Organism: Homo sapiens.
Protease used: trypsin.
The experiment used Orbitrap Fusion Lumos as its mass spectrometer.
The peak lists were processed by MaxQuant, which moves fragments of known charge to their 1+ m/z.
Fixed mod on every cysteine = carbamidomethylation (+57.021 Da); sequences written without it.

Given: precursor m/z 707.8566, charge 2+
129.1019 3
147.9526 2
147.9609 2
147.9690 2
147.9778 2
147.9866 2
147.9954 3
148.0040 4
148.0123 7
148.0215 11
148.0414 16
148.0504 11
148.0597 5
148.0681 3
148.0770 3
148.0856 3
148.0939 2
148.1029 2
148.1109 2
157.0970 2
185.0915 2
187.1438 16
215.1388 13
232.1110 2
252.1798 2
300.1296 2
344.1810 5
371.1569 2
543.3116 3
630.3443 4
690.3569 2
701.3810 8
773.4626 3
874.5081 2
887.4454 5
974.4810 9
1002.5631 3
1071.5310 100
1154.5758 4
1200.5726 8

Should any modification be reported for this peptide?
Yes. Modification entry: a heavy SILAC label on R14.

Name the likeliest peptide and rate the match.
TLEPSGEASTSLGR[Label:13C(6)15N(4)] - firm

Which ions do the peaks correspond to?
[(157.0970, "internal PS-28"), (185.0915, "internal PS"), (187.1438, "a2"), (215.1388, "b2"), (344.1810, "b3"), (371.1569, "internal EPSG"), (543.3116, "y5"), (630.3443, "y6"), (701.3810, "y7"), (887.4454, "y9"), (974.4810, "y10"), (1071.5310, "y11"), (1200.5726, "y12")]

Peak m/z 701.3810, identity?
The peak at m/z 701.3810 belongs to y7, i.e. the last 7 residues (ASTSLGR), charge 1+.

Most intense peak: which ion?
The ion observed at m/z 1071.5310 is y11. It represents the last 11 residues (PSGEASTSLGR), charge 1+.

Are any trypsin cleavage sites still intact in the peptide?
Count: 0.